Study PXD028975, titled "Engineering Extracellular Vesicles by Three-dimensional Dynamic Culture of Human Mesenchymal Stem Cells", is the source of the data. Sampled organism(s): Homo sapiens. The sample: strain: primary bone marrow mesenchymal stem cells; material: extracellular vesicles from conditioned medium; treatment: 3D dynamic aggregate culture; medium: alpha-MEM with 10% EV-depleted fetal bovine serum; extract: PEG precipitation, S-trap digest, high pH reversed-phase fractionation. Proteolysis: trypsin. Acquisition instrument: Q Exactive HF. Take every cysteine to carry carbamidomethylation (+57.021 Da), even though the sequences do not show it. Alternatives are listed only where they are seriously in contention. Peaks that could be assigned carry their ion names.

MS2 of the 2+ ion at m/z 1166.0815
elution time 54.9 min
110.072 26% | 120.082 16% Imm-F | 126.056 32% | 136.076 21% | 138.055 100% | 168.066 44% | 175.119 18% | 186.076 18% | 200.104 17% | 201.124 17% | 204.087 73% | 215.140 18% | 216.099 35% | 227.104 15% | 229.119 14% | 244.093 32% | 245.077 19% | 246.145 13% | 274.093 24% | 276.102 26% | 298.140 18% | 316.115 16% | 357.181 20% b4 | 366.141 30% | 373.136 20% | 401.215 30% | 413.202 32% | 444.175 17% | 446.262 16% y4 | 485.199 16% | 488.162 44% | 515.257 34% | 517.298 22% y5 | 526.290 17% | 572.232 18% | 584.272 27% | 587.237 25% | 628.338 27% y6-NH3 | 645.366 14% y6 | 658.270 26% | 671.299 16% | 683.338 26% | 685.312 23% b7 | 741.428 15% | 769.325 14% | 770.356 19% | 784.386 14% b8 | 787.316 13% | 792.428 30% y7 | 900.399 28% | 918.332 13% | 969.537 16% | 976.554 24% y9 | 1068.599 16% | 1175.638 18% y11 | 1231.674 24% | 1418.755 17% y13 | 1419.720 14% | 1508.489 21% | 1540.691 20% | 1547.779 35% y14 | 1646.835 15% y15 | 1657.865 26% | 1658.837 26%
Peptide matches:
  AGIDEAQVEQDAQALFQAGELK | fairly high
Modified residues: none; Formula: C100H159N27O37; Monoisotopic mass: 2330.1390 Da; Precursor mass error: +4.0 ppm; Intensity explained: 19%; Species: Homo sapiens; Order not shown by the fragments: A1-D4, E5-Q7, Q10-D11, A12-Q13, A14-L15, G19-K22